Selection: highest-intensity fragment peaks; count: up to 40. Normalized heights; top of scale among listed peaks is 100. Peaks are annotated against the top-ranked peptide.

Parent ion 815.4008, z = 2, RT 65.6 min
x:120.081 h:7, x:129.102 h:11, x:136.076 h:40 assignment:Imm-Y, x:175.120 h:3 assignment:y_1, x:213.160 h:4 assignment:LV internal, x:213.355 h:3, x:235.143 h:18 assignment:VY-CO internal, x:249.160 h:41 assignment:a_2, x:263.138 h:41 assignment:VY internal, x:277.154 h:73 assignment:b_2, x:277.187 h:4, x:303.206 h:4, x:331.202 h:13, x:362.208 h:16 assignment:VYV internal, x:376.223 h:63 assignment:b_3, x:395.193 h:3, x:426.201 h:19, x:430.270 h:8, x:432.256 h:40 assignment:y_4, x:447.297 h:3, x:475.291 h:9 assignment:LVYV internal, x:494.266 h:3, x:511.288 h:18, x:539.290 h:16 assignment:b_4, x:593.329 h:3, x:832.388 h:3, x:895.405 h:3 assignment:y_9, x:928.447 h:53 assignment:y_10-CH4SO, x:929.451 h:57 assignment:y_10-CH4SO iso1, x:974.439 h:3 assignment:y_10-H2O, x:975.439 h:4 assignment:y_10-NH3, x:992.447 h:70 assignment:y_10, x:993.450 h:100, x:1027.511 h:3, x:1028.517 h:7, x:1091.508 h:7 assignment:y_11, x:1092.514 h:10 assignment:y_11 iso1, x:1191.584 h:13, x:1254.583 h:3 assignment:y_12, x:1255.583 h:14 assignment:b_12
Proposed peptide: YLVYVPGGSM[+15.9949]N[+0.9840]GISR
P(correct): 0.90
Next best: none
Modified residues: oxidation on M10 and deamidation on N11; Chemical formula: C72H112N18O23S; Calculated monoisotopic mass: 1628.7868 Da; Bonds covered: 8 of 14; Observed mass: 1628.787 Da

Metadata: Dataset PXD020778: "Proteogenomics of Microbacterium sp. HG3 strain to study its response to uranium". In terms of species, the sample is from Microbacterium sp. Recorded for this sample: strain: HG3. Protease used: trypsin. The data come from Q Exactive HF.